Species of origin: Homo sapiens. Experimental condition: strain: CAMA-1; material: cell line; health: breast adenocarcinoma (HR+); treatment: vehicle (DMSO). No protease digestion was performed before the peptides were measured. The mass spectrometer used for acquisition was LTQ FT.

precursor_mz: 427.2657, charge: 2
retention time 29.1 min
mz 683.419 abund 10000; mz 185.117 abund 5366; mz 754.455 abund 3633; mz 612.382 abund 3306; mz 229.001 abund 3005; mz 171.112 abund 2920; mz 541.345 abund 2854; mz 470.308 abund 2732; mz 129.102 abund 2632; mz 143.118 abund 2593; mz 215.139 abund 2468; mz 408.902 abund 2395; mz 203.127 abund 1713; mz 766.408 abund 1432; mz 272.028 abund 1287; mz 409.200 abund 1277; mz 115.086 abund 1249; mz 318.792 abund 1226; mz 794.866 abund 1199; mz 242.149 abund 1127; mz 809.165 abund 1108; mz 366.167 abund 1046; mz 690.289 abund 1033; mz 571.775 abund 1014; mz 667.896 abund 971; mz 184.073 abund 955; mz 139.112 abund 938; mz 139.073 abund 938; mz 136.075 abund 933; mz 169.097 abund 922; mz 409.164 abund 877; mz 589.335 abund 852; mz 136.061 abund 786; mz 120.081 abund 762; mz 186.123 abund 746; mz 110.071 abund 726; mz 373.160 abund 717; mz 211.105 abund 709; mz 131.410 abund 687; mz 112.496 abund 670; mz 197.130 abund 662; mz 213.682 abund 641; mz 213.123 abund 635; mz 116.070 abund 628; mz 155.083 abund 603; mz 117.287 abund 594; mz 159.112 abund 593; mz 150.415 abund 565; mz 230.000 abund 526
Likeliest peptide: VAAARAVPV
Probability correct: 0.80
Also possible: VAAQVLRP, 0.15
More than one sequence is compatible with the scan.
Observed mass: 852.517 Da
Interpreted peaks, taking the likeliest candidate:
215.139 y2
541.345 y5
612.382 y6
683.419 y7
754.455 y8
171.112 b2
242.149 b3
197.130 y2-H2O
143.118 a2